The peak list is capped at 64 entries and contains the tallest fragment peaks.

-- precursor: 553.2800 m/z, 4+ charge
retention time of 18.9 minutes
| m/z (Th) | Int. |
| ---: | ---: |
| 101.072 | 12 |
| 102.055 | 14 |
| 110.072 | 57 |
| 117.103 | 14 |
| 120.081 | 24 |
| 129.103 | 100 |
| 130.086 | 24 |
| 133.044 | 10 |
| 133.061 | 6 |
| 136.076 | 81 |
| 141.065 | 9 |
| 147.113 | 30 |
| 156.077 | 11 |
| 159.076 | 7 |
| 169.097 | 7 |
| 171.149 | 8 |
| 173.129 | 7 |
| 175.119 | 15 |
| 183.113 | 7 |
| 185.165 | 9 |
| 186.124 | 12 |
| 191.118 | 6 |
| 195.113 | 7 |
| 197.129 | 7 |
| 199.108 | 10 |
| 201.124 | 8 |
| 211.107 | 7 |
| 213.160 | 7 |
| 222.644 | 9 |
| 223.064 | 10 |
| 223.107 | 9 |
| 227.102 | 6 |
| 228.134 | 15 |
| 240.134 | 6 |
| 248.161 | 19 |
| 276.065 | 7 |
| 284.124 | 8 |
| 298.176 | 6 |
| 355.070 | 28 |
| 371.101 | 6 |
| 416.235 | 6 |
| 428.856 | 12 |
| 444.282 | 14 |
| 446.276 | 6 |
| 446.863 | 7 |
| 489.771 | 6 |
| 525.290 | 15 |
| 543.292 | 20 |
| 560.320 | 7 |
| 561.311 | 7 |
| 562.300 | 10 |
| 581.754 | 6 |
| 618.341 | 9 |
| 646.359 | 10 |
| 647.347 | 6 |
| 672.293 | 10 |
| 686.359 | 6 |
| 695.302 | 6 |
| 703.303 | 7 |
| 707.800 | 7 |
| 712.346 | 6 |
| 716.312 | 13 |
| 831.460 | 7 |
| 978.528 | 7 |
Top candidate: KVFANPEDC[+57.0215]VAFGKGENAKK selected as M+1 - 0.65; KVFAN[+0.9840]PEDC[+57.0215]VAFGKGENAKK - 0.20
The 1 Da shift has two readings: isotope or deamidation.
From protein: Microsomal glutathione S-transferase 1 (MGST1, P10620)
Protein positions: 42-61
Species: Homo sapiens
Fragment ions (best match): 147.113 (y1), 646.359 (y6), 831.460 (y8), 416.235 (y8^2), 978.528 (y9), 489.771 (y9^2), 525.290 (y10^2), 712.346 (y13^2), 446.276 (b4), 560.320 (b5), 129.103 (y1-H2O), 130.086 (y1-NH3), 543.292 (b5-NH3), 102.055 (Imm-E), 120.081 (Imm-F), 133.044 (Imm-C(cam))

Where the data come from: Origin (species): Homo sapiens. Recorded for this sample: material: breast tissue section, tumor-distant; clinical group: breast adenocarcinoma; method: label-free LC-MS/MS, Q Exactive. Enzyme used for proteolysis: trypsin. Fragmentation method: HCD.